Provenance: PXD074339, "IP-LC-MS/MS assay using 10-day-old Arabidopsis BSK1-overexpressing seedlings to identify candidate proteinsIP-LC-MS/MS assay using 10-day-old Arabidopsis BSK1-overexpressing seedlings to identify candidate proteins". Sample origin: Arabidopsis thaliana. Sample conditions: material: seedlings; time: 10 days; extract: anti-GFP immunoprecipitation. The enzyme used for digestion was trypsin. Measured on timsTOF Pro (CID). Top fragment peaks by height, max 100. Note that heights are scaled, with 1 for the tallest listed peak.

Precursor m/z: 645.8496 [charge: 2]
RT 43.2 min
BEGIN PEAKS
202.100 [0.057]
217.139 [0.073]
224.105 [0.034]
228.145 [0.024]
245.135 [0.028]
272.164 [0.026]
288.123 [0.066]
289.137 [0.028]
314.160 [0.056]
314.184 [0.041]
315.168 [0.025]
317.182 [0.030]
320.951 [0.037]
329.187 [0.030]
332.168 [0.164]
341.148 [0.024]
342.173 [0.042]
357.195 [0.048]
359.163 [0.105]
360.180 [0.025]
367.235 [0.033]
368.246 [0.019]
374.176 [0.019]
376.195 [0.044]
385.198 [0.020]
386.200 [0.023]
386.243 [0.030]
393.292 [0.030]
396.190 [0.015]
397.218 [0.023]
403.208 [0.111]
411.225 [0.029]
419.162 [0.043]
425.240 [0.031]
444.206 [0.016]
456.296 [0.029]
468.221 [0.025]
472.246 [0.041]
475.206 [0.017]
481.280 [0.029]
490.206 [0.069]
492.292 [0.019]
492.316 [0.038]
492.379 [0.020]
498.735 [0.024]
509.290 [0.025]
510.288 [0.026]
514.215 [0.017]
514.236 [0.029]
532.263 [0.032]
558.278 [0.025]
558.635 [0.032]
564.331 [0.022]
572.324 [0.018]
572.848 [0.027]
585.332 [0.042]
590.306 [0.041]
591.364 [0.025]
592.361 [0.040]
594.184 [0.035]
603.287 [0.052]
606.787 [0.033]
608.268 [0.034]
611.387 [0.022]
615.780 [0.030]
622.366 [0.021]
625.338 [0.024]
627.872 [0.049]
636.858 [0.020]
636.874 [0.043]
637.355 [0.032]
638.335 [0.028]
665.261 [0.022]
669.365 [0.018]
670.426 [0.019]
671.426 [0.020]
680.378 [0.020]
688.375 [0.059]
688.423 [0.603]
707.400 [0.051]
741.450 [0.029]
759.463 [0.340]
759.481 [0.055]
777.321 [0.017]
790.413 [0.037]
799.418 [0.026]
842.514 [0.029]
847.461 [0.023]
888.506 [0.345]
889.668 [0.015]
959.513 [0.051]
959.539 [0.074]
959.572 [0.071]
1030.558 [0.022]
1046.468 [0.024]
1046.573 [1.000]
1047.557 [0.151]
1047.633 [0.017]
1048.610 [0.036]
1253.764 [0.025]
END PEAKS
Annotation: 492.292 [y4], 591.364 [y5], 688.423 [y6], 759.463 [y7], 888.506 [y8], 959.539 [y9], 1046.573 [y10], 245.135 [b2], 332.168 [b3], 403.208 [b4], 603.287 [b6], 799.418 [b8], 376.195 [y3-NH3], 314.160 [b3-H2O], 385.198 [b4-H2O], 514.236 [b5-H2O], 217.139 [a2], 636.858 [prec-H2O²⁺], 272.164 [int(ISA)], 288.123 [int(SAE)], 359.163 [int(SAEA)]
Suggested sequence: MISAEAPVVFAR, 0.99
PTMs: none
Calculated mass: 1289.6802 Da
Precursor mass error: +3.4 ppm
Explained intensity: 56%
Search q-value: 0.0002
Precursor neutral mass: 1289.685 Da
Order taken from the database: M1-I2, V9-R12